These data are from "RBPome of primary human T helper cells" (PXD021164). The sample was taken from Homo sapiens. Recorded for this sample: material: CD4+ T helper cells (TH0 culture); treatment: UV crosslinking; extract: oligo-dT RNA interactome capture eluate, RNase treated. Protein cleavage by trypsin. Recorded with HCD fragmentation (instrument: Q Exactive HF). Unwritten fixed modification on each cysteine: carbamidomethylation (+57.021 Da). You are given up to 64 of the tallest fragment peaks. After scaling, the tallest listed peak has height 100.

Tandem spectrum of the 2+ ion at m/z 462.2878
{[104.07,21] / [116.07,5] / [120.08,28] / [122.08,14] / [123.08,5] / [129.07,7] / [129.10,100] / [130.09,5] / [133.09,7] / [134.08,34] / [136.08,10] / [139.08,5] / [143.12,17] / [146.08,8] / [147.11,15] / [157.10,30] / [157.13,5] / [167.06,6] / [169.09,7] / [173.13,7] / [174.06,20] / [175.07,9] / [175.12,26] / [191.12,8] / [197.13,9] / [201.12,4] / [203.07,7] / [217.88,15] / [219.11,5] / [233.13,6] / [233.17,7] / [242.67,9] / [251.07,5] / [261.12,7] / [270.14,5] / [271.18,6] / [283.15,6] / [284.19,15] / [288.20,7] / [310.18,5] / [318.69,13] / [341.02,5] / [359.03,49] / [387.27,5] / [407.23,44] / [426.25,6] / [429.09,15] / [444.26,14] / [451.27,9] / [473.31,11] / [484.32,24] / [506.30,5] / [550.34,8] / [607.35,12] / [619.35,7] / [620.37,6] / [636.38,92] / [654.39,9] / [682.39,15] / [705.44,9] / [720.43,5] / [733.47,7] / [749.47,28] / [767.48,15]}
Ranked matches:
1. GVIST[Dehydrated]PVIR | favoured
2. GVIS[Dehydrated]TPVIR | outside chance
Same sequence; the site is what is uncertain.
Protein match: Constitutive coactivator of PPAR-gamma-like protein 1 (FAM120A, Q9NZB2)
Residues: 987-995
Organism: Homo sapiens
Fragment ions, assuming the first:
mz,ion
129.10,a(2)
157.10,b(2)
173.13,internal-IS-CO
175.12,y(1)
197.13,internal-PV
201.12,internal-IS
242.67,y(4)++
271.18,y(2)-NH3
284.19,y(5)++
288.20,y(2)
318.69,y(6)-H2O++
387.27,y(3)
484.32,y(4)
550.34,y(5)-NH3
654.39,y(6)
749.47,b(8)
767.48,y(7)